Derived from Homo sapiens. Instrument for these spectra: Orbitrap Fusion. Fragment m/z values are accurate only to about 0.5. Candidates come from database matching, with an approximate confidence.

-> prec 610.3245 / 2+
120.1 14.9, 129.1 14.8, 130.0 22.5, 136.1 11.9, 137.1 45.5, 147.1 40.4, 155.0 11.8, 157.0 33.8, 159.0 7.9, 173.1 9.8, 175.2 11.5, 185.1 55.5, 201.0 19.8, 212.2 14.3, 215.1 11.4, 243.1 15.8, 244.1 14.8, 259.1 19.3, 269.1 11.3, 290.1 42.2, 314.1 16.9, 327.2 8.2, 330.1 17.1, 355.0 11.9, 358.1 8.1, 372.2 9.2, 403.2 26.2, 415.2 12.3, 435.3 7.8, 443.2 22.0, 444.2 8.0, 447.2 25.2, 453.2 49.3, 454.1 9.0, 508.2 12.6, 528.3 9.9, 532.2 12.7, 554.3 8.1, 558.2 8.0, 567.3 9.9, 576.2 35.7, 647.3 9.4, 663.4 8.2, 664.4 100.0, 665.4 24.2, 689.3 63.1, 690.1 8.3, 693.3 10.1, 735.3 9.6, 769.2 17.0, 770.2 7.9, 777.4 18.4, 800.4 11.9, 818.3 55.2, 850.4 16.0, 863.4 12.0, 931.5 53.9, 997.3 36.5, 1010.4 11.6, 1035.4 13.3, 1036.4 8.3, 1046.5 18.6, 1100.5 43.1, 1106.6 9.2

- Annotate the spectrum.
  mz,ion
155.0,y1 +K[+8.0142]
269.1,y2 +N
453.2,y4 +PS
567.3,y5 +N
664.4,y6 +P
777.4,y7 +I
1035.4,y9 +EE
1106.6,y10 +A
185.1,b2 +LA
314.1,b3 +E
443.2,b4 +E
137.1,y1-H2O
435.3,y4-H2O
647.3,y6-NH3
157.0,a2
415.2,a4
528.3,a5
444.2,b4 isotope
454.1,y4 isotope
665.4,y6 isotope
1036.4,y9 isotope

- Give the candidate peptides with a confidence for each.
  LAEEIPNPSNK[+8.0142]
Confidence: 99%

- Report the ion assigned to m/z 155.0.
  m/z 155.0: y1, the last residue (K), charge 1+.